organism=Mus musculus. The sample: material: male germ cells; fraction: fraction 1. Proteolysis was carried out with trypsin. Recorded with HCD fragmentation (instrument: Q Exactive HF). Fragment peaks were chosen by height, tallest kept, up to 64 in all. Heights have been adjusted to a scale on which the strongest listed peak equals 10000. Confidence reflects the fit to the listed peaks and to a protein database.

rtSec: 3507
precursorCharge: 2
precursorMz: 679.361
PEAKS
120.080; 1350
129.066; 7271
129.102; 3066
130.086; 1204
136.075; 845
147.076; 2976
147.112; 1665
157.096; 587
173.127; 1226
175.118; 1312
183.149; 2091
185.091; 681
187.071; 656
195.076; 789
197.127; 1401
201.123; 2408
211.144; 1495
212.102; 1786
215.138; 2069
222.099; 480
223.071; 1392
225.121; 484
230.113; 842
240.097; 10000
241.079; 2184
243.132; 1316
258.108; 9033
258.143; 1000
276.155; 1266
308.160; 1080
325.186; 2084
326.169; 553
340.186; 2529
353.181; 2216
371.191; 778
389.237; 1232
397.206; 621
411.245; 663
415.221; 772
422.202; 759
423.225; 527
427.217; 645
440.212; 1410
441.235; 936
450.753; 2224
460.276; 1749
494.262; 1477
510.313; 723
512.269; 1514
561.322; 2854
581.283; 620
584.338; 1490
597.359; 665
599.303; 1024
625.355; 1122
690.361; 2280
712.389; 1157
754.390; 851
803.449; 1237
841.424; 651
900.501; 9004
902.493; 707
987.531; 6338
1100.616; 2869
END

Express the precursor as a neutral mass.
Computed: 1356.707 Da. Method: (m/z − 1.00728) × 2.

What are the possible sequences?
EQISPLETALEK (0.99)

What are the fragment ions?
129.102 is y1-H2O+ | 130.086 is y1-NH3+ | 147.112 is y1+ | 157.096 is internal-SP-CO | 173.127 is internal-IS-CO | 183.149 is internal-PL-CO | 185.091 is internal-SP | 201.123 is internal-IS | 211.144 is internal-PL | 215.138 is internal-LE-CO | 225.121 is internal-LE-H2O | 230.113 is a2+ | 240.097 is b2-H2O+ | 241.079 is b2-NH3+ | 243.132 is internal-LE | 258.108 is b2+ | 258.143 is y2-H2O+ | 276.155 is y2+ | 340.186 is internal-PLE | 353.181 is b3-H2O+ | 371.191 is b3+ | 389.237 is y3+ | 427.217 is internal-SPLE | 440.212 is b4-H2O+ | 441.235 is internal-PLET | 450.753 is y8++ | 460.276 is y4+ | 512.269 is internal-PLETA | 561.322 is y5+ | 625.355 is internal-PLETAL | 690.361 is y6+ | 803.449 is y7+ | 900.501 is y8+ | 987.531 is y9+ | 1100.616 is y10+

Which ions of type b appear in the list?
b2 and b3.

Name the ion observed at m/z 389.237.
Peak at m/z 389.237, assigned y3+: the last 3 residues (LEK), charge 1+.